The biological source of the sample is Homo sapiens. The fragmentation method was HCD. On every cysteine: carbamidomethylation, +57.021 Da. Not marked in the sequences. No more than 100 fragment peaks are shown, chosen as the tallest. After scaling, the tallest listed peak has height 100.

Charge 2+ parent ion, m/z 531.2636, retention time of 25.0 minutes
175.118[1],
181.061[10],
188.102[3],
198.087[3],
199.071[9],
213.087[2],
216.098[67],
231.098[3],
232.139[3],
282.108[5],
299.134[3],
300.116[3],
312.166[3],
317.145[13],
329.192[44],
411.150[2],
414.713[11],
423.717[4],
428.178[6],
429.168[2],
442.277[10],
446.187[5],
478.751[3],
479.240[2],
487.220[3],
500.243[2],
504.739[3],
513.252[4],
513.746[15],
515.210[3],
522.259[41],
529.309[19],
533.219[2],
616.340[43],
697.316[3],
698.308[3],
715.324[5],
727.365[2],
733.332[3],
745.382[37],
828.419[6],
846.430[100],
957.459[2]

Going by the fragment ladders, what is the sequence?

Taking the precursor at m/z 531.2636 with its charge of 2+, we get a neutral mass of 1060.513 Da.

y series read C-terminus first; origin at water plus a proton (19.018):
y1 175.118: +156.100 = R
y2 232.139: +57.021 = G
y3 329.192: +97.053 = P
y4 442.277: +113.085 = L/I
y5 529.309: +87.032 = S
y6 616.340: +87.031 = S
y7 745.382: +129.042 = E
y8 846.430: +101.048 = T
Delta mass, final y ion to intact peptide (MH+): 215.09 = a gap that could be N + T, or Q + S

b series | from N-terminus | start H+ (1.007):
b2 216.098: +215.091 = a gap that could be N + T, or Q + S
b3 317.145: +101.047 = T
b4 446.187: +129.042 = E
b5 533.219: +87.032 = S
b7 733.332: +200.113 = a gap that could be L/I + S, or T + V
Last b ion to MH+ minus water: 310.18 = a gap of unknown composition

Reading, N- to C-terminus: [215.091]TESSLPGR (unresolved stretches are given as masses). I and L are not distinguished.

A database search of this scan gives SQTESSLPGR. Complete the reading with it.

The gap of 215.091 is SQ, calculated 215.091.
Whole peptide: calculated 1060.515 Da, measured 1060.513.

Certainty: confident
Peak labels:
- y1, 175.118
- a2, 188.102
- b2-H2O, 198.087
- b2-NH3, 199.071
- int TE-H2O, 213.087
- b2, 216.098
- int TE, 231.098
- y2, 232.139
- b3-H2O, 299.134
- b3-NH3, 300.116
- y3-NH3, 312.166
- b3, 317.145
- y3, 329.192
- y8-H2O++, 414.713
- y8++, 423.717
- b4-H2O, 428.178
- y4, 442.277
- b4, 446.187
- b5-H2O, 515.210
- parent-H2O++, 522.259
- y5, 529.309
- b5, 533.219
- y6, 616.340
- b7-H2O, 715.324
- y7-H2O, 727.365
- b7, 733.332
- y7, 745.382
- y8-H2O, 828.419
- y8, 846.430
- y9-NH3, 957.459